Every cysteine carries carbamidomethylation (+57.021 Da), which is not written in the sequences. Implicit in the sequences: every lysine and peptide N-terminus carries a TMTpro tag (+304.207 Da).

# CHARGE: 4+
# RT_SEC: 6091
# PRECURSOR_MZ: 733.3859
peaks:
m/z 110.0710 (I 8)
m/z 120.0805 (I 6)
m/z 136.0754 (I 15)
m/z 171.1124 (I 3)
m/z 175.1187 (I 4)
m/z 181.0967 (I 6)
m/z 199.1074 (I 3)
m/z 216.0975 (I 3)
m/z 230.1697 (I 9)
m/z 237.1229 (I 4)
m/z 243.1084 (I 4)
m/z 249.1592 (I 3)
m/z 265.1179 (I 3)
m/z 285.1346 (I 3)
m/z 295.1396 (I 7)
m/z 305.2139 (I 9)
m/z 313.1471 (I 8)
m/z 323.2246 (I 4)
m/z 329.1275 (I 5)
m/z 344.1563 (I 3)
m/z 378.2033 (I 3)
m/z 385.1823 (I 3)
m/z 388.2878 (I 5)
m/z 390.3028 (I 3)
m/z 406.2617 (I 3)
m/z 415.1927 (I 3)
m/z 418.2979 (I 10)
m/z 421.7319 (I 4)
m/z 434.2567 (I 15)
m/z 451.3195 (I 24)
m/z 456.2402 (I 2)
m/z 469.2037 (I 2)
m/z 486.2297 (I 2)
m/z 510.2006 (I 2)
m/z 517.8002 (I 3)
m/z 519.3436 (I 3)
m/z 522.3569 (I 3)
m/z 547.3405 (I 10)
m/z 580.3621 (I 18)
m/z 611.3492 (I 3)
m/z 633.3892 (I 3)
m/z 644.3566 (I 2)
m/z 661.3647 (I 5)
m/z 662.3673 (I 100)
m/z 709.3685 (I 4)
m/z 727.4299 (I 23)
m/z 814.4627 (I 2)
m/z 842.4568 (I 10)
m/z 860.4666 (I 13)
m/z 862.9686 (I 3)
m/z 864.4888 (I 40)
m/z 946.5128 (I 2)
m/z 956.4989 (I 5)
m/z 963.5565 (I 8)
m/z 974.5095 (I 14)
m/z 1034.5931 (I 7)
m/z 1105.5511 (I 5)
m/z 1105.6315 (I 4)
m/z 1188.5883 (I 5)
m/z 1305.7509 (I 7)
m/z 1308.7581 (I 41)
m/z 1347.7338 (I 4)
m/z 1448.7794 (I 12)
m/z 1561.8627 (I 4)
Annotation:
| m/z | ion |
|---|---|
| 451.3195 | y1 +K |
| 580.3621 | y2 +E |
| 727.4299 | y3 +F |
| 864.4888 | y4 +H |
| 963.5565 | y5 +V |
| 1034.5931 | y6 +A |
| 517.8002 | y6^2 |
| 1105.6315 | y7 +A |
| 1347.7338 | y9 +NQ |
| 1448.7794 | y10 +T |
| 1561.8627 | y11 +I |
| 862.9686 | y12^2 +Y |
| 434.2567 | b1 +E |
| 547.3405 | b2 +L |
| 662.3673 | b3 +D |
| 860.4666 | b5 +PT |
| 974.5095 | b6 +N |
| 1105.5511 | b7 +M |
| 644.3566 | b3-18 |
| 842.4568 | b5-18 |
| 956.4989 | b6-18 |
| 1188.5883 | b8-18 |
| 406.2617 | a1 |
| 519.3436 | a2 |
| 946.5128 | a6 |
| 171.1124 | AV internal |
| 181.0967 | PT-18 internal |
| 199.1074 | PT internal |
| 216.0975 | TN internal |
| 237.1229 | TY-28 internal |
| 243.1084 | NQ internal |
| 265.1179 | TY internal |
| 285.1346 | HF internal |
| 344.1563 | TNQ internal |
| 378.2033 | TYI internal |
| 385.1823 | NQAA internal |
| 415.1927 | TNQA internal |
| 510.2006 | NMTY internal |
| 110.0710 | imm. H |
| 120.0805 | imm. F |
| 136.0754 | imm. Y |
| 305.2139 | tag ion |
Best hit: ELDPTNMTYITNQAAVHFEK
Probability: 0.99
Other contenders: n/a
PTMs: only the fixed ones
Monoisotopic mass: 2929.5141 Da
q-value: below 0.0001
Protein's organism: Mus musculus
Neutral mass: 2929.514 Da
Order not fixed by the main ion series: P4-T5, N12-Q13

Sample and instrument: This one is from Mus musculus. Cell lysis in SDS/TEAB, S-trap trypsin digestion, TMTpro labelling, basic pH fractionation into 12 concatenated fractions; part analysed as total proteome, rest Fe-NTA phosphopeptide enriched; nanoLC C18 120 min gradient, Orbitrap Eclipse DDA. Recorded for this sample: material: chondrocytes; extract: total protein (unenriched); fraction: 05. Digestion enzyme: trypsin.